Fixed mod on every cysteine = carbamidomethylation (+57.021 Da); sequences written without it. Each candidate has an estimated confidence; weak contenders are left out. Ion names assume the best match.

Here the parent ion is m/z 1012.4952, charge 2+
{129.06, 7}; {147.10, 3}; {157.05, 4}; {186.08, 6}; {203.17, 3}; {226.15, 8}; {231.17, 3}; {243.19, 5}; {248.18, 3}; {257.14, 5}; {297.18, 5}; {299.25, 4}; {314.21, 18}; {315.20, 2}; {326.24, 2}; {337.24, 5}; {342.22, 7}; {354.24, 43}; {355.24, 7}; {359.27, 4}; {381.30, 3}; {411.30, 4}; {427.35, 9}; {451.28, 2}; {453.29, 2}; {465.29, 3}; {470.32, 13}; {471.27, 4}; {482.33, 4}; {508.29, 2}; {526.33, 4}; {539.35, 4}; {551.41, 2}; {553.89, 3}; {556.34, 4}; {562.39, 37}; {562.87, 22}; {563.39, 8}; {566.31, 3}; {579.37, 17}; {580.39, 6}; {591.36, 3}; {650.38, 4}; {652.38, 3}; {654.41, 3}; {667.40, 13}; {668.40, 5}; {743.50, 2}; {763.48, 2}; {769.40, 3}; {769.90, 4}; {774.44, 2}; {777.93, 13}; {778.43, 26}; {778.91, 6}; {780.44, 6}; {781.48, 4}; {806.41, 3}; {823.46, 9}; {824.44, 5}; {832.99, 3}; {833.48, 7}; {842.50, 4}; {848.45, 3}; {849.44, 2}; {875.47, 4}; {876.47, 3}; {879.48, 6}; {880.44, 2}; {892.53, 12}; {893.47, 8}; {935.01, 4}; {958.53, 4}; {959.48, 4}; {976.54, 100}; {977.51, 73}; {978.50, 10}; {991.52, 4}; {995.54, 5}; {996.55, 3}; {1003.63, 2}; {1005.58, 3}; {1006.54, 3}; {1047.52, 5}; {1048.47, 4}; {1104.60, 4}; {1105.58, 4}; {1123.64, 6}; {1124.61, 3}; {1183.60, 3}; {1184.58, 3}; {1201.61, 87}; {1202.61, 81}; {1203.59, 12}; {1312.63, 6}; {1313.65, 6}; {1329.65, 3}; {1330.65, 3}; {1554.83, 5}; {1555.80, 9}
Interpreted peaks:
147.10: y1+ +K
248.18: y2+ +T
411.30: y3+ +Y
526.33: y4+ +D
654.41: y5+ +Q
879.48: y7+ +PQ
976.54: y8+ +P
1047.52: y9+ +A
1104.60: y10+ +G
1201.61: y11+ +P
1329.65: y12+ +Q
1554.83: y14+ +PQ
777.93: y14++
157.05: b1+ +[Carbamyl]-I
342.22: b3+ +GQ
470.32: b4+ +Q
823.46: b7+ +PQQ
231.17: y2-NH3+
508.29: y4-H2O+
958.53: y8-H2O+
1183.60: y11-H2O+
1184.58: y11-NH3+
1312.63: y12-NH3+
453.29: b4-NH3+
806.41: b7-NH3+
186.08: a2+
314.21: a3+
539.35: a5+
667.40: a6+
892.53: a8+
471.27: b4+ M+1
824.44: b7+ M+1
880.44: y7+ M+1
1105.58: y10+ M+1
1202.61: y11+ M+1
1313.65: y12-NH3+ M+1
Leading candidate: [Carbamyl]-IGQQPQQPGAPPQQDYTK (confidence 0.90)
Formula: C87H134N26O30; Theoretical neutral mass: 2022.9759 Da; Explained intensity: 49%; Source protein: Far upstream element-binding protein 2 (KHSRP, Q92945); Measured neutral mass: 2022.976 Da; Residues the ladder does not order: G2-Q3, P5-Q6, P12-Q13

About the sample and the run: The sample was taken from Homo sapiens. The proteins were cleaved with trypsin. Recorded with HCD fragmentation (instrument: Orbitrap Fusion Lumos). MS2 resolution: low (0.5 m/z tolerance).